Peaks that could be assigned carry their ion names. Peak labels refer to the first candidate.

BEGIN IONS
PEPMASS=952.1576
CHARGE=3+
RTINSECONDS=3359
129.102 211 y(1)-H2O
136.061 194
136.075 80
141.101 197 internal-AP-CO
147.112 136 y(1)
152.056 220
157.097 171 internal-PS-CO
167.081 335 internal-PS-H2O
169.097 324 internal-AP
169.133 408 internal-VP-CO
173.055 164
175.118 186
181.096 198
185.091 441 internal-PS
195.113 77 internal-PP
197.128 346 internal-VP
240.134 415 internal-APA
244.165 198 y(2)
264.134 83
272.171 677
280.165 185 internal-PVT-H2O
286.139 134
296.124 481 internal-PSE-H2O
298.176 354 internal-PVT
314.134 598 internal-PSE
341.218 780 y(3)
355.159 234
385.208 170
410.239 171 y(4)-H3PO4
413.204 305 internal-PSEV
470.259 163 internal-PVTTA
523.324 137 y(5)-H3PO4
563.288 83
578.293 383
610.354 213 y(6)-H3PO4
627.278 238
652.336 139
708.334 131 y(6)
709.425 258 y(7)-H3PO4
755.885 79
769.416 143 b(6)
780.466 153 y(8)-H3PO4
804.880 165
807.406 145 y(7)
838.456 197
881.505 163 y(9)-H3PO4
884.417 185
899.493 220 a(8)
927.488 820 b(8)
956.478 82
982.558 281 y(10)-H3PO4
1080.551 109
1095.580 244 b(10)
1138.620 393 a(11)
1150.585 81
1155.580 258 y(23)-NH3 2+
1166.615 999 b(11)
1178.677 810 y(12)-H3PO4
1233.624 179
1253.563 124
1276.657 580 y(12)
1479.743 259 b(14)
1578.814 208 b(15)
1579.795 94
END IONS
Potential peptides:
  LREELQSAPAAPSEVPVTTAVSLS[Phospho]PPK (confidence 99%)
Modifications: phosphorylation on S24; Formula: C122H205N32O44P; Monoisotopic mass: 2853.4525 Da; Intensity explained: 74%; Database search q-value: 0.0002; Taxon: Mus musculus; Measured neutral mass: 2853.451 Da

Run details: Sample species: Mus musculus. Experimental condition: extract: phosphopeptides (titanium dioxide enrichment). The enzyme used for digestion was trypsin. Instrument | Q Exactive.